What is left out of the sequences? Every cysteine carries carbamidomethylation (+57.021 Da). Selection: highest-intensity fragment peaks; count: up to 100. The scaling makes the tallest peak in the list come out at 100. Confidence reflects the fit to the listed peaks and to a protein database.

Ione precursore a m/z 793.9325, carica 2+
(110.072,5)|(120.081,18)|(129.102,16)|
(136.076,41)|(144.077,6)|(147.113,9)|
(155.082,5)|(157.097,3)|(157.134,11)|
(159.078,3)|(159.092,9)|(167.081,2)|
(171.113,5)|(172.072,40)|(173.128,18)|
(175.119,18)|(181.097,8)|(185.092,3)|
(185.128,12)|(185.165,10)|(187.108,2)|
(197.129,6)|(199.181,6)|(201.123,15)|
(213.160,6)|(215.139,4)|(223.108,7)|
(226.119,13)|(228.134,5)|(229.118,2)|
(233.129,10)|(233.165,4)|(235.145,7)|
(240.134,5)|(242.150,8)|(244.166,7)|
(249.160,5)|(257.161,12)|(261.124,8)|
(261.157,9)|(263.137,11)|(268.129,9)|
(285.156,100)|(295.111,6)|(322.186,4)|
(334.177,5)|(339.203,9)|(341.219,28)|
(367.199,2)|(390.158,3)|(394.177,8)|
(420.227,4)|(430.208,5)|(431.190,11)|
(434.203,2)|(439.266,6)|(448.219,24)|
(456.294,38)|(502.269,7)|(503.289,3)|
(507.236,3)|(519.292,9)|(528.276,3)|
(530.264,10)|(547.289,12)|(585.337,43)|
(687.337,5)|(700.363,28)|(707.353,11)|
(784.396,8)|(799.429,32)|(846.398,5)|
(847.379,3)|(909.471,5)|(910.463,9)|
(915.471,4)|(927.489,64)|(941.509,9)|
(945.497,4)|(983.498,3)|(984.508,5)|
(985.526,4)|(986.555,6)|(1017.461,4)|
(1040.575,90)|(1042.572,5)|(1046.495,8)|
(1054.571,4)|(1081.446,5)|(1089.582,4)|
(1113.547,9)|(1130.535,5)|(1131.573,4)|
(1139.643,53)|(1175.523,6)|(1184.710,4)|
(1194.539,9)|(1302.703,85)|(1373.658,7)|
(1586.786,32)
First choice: NGIYVIQVDEPALR
Conf.: 0.99
Other possibilities: n/a
PTMs: none
Chemical formula: C71H115N19O22
Mass error: +2.5 ppm
Protein: 5-methyltetrahydropteroyltriglutamate--homocysteine S-methyltransferase (SMACR_05345, A0A8S8ZWH3)
Protein positions: 601-614
Peak assignments:
  136.076 immonium Y
  144.077 a2
  157.134 internal AL-CO
  171.113 internal GI
  172.072 b2
  175.119 y1
  185.128 internal AL
  185.165 internal VI-CO
  213.160 internal VI
  228.134 internal QV
  235.145 internal YV-CO
  242.150 internal IQ
  257.161 a3
  263.137 internal YV
  268.129 b3-NH3
  285.156 b3
  334.177 internal GIY
  341.219 internal VIQ
  420.227 a4
  430.208 b4-H2O
  431.190 b4-NH3
  439.266 y4-NH3
  448.219 b4
  456.294 y4
  519.292 a5
  530.264 b5-NH3
  547.289 b5
  585.337 y5
  700.363 y6
  799.429 y7
  909.471 y8-H2O
  910.463 y8-NH3
  927.489 y8
  984.508 b9-H2O
  1040.575 y9
  1131.573 b10
  1139.643 y10
  1302.703 y11

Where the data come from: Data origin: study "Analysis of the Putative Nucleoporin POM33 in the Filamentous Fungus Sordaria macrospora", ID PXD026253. Origin (species): Sordaria macrospora. Conditions of this sample: material: mycelium; medium: biomalt maize medium (BMM), liquid; time: 3 days growth; extract: anti-TagRFP-T pulldown, in-gel tryptic digest. The enzyme used for digestion was trypsin. Instrument for these spectra: Q Exactive HF. Where isotope peaks gave a fragment's charge, it was converted to its singly charged m/z.